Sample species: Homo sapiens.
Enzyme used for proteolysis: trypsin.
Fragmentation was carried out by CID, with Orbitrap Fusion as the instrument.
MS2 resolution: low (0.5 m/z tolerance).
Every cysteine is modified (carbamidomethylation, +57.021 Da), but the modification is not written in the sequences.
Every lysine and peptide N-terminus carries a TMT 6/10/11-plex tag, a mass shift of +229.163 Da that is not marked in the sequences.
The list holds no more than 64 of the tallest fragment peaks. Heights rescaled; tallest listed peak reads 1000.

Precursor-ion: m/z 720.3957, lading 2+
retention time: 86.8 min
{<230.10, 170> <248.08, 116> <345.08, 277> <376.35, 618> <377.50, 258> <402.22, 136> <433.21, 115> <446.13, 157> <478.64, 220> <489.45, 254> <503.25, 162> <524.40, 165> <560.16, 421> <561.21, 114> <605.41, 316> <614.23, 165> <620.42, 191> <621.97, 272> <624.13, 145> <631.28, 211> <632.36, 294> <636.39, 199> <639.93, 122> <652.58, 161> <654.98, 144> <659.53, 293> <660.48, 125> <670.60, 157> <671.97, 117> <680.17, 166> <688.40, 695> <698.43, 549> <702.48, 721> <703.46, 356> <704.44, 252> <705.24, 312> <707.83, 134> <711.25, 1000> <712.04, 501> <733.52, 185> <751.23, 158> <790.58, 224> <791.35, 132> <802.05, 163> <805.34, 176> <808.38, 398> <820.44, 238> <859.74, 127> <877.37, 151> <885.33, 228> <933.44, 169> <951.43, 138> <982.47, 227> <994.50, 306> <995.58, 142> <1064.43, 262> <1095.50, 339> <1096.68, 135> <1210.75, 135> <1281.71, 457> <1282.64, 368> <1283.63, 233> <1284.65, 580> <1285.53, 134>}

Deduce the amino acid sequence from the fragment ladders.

In neutral form, the 2+ precursor at m/z 720.3957 has a mass of 1438.777 Da.

y-ion series, C-terminus onward, starting at 19.018 (water plus a proton):
y1 376.35: +357.33 = K(+229.16)
y2 489.45: +113.10 = L/I
y3 620.42: +130.97 = M
y5 808.38: +187.96 = maybe G + M, or S + T; order not shown
y ion 994.50: +186.12 = maybe W, or A + D, or E + G, or S + V; order not shown
y ion 1095.50: +101.00 = T
Mass difference, last y ion to MH+: 344.28 = D with the terminal +229.16

b series from the N-terminal end, starting value H+ (1.007):
b1 345.08: +344.07 = D with the terminal +229.16
b2 446.13: +101.05 = T
b3 503.25: +57.12 = G
b4 632.36: +129.11 = E
b6 820.44: +188.08 = maybe G + M, or S + T; order not shown
b7 951.43: +130.99 = M
b8 1064.43: +113.00 = L/I
Delta mass, final b ion to full peptide (MH+ minus water): 357.34 = K(+229.16)

Reading, N- to C-terminus: DTGE<188.08>MLK (unresolved stretches are given as masses). Leu and Ile weigh the same, so both are written L.

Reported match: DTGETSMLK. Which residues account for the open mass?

TS accounts for the 188.08 gap (calc. 188.080).
Calculated mass 1438.774 Da; observed 1438.777 Da.

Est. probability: 99%
Annotated peaks: b1 (345.08); y1 (376.35); b2 (446.13); y2 (489.45); b3 (503.25); b4-H2O (614.23); y3 (620.42); b4 (632.36); p-H2O 2+ (711.25); y5 (808.38); b6 (820.44); b7-H2O (933.44); b7 (951.43); y7 (994.50); y7 isotope (995.58); b8 (1064.43); y8 (1095.50); y8 isotope (1096.68)